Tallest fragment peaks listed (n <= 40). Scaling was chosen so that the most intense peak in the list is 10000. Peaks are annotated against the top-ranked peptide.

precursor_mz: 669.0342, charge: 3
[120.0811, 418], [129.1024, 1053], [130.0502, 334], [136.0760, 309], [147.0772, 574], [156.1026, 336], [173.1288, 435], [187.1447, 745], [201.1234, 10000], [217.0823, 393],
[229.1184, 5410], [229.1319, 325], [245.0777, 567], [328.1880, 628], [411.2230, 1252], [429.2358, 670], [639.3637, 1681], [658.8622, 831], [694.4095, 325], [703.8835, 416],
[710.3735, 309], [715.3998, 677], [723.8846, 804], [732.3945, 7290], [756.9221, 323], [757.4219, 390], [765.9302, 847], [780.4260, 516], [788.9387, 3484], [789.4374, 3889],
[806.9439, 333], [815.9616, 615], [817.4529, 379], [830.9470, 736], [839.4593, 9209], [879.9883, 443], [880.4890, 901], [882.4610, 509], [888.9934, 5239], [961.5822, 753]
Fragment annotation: 961.5822 is y(8), 639.3637 is y(10)++, 703.8835 is y(11)++, 732.3945 is y(12)++, 788.9387 is y(13)++, 839.4593 is y(14)++, 888.9934 is y(15)++, 229.1184 is b(2), 328.1880 is b(3), 429.2358 is b(4), 723.8846 is y(12)-NH3++, 780.4260 is y(13)-NH3++, 830.9470 is y(14)-NH3++, 879.9883 is y(15)-H2O++, 880.4890 is y(15)-NH3++, 411.2230 is b(4)-H2O, 710.3735 is b(7)-H2O, 201.1234 is a(2), 120.0811 is Imm-F, 789.4374 is y(13)++ 13C
Call: DIVTIGEC[Carbamidomethyl]RPLSKTIRF
Match confidence: 90%
Other candidates: none in contention
Modifications: carbamidomethylation on C8
Molecular formula: C88H149N25O26S
Matched intensity: 84%
Backbone bonds with an ion: 7 of 16
From protein: Small ribosomal subunit protein uS17 (LOC113499276, A0A7E5W4F0)
Organism: Trichoplusia ni
Order taken from the database: D1-I2, C8-R9, P10-F17

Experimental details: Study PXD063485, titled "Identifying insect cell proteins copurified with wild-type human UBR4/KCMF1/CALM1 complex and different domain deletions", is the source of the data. Sample source (organism): Trichoplusia ni. Human UBR4/KCMF1/CALM1 E4 ubiquitin ligase complexes (wild type and deletions of the KCMF1 ZZ-DZB domain, the UBR4 BS2 domain or the UBR4 UBL domain) were purified from insect cells. LC-MS identified insect proteins that copurify with the complexes, looking for proteins lost on domain deletion. Digests with three proteases were used to map the native N-termini of the copurified proteins. Each run is a combined search result covering several complex variants. Sample details: strain: High Five cells; material: purified recombinant human UBR4/KCMF1/CALM1 complex with copurified insect proteins; extract: HisTrap affinity and size-exclusion purification. Protease for the digest: Asp-N. For these measurements the instrument was Orbitrap Exploris 480 and fragmentation was done by HCD.